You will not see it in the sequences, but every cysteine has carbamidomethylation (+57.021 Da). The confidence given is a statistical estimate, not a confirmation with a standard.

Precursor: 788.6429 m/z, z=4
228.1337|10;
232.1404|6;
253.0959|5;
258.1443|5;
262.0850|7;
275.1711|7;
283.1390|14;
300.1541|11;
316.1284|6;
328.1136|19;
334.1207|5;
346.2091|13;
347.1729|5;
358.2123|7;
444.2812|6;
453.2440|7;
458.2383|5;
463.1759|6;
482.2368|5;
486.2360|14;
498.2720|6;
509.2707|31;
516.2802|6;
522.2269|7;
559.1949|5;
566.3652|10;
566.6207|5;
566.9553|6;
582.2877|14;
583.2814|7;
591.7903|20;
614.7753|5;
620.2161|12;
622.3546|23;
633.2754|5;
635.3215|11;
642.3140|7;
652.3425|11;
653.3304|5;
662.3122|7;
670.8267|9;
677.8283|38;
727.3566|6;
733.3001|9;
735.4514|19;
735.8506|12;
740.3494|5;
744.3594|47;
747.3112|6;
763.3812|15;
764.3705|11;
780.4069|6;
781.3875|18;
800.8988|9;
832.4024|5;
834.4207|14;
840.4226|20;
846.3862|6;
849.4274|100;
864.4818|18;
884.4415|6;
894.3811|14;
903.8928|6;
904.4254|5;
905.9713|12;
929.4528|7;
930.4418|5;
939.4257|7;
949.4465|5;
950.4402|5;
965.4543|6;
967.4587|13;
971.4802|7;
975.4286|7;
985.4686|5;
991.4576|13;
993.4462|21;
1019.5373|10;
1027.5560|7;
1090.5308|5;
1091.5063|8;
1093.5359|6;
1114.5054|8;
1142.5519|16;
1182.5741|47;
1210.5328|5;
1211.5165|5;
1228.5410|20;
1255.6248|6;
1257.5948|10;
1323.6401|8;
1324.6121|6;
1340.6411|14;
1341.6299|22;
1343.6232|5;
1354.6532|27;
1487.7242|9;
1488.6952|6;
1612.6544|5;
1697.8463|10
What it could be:
  QAPGQGLEWM[+15.9949]GGIIPIFGTANYAQKFQGR: good
Modified residues: oxidation on M10
Elemental formula: C143H215N39O40S
Calculated monoisotopic mass: 3150.5709 Da
Matched intensity: 53%
Bonds covered: 14 of 28
Residues the ladder does not order: Q1-Q5, G6-L7, A20-Q27, G28-R29
Explained peaks: 228.1337 (GGI internal); 232.1404 (y2); 262.0850 (M[+15.9949]GG internal); 283.1390 (PGQ internal); 300.1541 (GLE internal); 358.2123 (PIF internal); 453.2440 (PGQGL internal); 482.2368 (b5); 516.2802 (PIFGT internal); 522.2269 (b6-NH3); 566.6207 (y15^3+); 566.9553 (y15^3+ 13C); 582.2877 (PGQGLE internal); 583.2814 (y10-NH3^2+); 591.7903 (y10^2+); 635.3215 (b7-NH3); 642.3140 (y11^2+); 652.3425 (b7); 662.3122 (y12-NH3^2+); 670.8267 (y12^2+); 735.8506 (y13-NH3^2+); 744.3594 (y13^2+); 763.3812 (b8-H2O); 764.3705 (b8-NH3); 781.3875 (b8); 800.8988 (y14^2+); 840.4226 (y15-H2O^2+); 849.4274 (y15^2+); 905.9713 (y16^2+); 949.4465 (b9-H2O); 950.4402 (b9-NH3); 967.4587 (b9); 1019.5373 (y19^2+); 1114.5054 (b10); 1182.5741 (y10); 1210.5328 (b12-H2O); 1211.5165 (b12-NH3); 1228.5410 (b12); 1323.6401 (b13-H2O); 1324.6121 (b13-NH3); 1340.6411 (y12); 1341.6299 (b13); 1487.7242 (y13); 1697.8463 (y15)

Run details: The sample is from Homo sapiens. Conditions of this sample: material: serum antibodies; extract: desmoglein affinity-purified (bound) fraction; method: LC-MS/MS, Q Exactive Plus. Digestion of the proteins employed trypsin. Fragmentation | HCD.